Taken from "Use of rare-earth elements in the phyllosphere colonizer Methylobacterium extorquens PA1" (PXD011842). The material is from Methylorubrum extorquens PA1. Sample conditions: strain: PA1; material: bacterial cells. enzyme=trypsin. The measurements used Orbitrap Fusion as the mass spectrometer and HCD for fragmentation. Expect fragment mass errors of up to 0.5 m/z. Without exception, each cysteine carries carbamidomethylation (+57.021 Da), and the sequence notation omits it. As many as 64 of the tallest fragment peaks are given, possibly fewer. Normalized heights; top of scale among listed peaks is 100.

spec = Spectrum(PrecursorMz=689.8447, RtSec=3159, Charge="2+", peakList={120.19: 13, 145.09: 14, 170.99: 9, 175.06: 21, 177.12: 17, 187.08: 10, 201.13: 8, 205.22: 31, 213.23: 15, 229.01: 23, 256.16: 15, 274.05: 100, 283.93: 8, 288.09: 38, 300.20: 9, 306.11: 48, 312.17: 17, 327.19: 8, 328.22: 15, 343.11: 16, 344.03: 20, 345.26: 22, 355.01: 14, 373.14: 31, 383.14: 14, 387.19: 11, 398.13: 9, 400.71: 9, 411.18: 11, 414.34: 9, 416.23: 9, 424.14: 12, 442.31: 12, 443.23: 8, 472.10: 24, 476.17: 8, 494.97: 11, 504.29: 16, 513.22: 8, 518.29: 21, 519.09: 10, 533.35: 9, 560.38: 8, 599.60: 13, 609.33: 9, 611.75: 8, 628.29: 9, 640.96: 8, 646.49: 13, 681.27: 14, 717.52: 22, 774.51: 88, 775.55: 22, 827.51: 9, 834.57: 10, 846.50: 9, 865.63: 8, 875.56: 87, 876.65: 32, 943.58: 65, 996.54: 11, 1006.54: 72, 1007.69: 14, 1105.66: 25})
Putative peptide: SGEVMTGAQMVIR, 99%
Theoretical neutral mass: 1377.6745 Da
Share of listed intensity explained: 53%
Cleavages seen: 11 of 12
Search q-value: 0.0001
Residues the ladder does not order: S1-G2
Marked peaks: b2 145.09, y1 175.06, b3-H2O 256.16, b3 274.05, y2 288.09, a4 345.26, b4 373.14, y3 387.19, a5 476.17, b5 504.29, y4 518.29, y5-H2O 628.29, y5 646.49, y6 717.52, y7 774.51, y7 M+1 775.55, y8 875.56, y8 M+1 876.65, y9 1006.54, y9 M+1 1007.69, y10 1105.66